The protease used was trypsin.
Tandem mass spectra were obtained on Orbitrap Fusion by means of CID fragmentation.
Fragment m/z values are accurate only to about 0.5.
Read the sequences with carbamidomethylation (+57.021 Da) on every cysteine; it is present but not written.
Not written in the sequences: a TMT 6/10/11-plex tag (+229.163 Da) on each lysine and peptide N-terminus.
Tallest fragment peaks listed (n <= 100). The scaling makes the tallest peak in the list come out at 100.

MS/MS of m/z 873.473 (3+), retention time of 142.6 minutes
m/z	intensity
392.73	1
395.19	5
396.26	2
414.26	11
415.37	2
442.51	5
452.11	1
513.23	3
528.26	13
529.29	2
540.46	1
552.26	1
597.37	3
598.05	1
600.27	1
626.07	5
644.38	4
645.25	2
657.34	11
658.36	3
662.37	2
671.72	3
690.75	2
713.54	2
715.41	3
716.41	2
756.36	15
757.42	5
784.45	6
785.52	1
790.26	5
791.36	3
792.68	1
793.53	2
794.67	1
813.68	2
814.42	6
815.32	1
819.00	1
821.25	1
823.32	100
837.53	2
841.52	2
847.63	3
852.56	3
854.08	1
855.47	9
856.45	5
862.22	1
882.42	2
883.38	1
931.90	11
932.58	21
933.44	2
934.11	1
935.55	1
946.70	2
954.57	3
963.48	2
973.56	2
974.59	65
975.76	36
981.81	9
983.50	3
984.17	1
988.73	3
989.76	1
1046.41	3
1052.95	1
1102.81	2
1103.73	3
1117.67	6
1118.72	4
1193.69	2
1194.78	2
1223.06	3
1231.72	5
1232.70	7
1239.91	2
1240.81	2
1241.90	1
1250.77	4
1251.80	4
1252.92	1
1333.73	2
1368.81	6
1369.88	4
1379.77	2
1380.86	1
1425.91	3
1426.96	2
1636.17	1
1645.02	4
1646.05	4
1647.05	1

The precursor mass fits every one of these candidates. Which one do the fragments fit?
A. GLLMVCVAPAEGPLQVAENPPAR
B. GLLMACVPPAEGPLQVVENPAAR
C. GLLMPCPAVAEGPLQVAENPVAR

B; GLLMACVPPAEGPLQVVENPAAR. The matched b and y ions number 4 for A, 22 for B and 16 for C.

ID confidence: almost certain
Labelled peaks: 414.26 (y4); 415.37 (y4+i); 513.23 (b3); 528.26 (y5); 529.29 (y5+i); 597.37 (y11(2+)); 626.07 (y12(2+)); 644.38 (b4); 645.25 (b4+i); 657.34 (y6); 658.36 (y6+i); 713.54 (b12(2+)); 715.41 (b5); 716.41 (b5+i); 756.36 (y7); 757.42 (y7+i); 823.32 (y16(2+)); 855.47 (y8); 856.45 (y8+i); 931.90 (b16(2+)); 974.59 (b7); 975.76 (b7+i); 981.81 (b17(2+)); 983.50 (y9); 1193.69 (y11); 1232.70 (y12-H2O); 1250.77 (y12); 1368.81 (b11); 1369.88 (b11+i); 1379.77 (y13); 1380.86 (y13+i); 1645.02 (y16); 1646.05 (y16+i)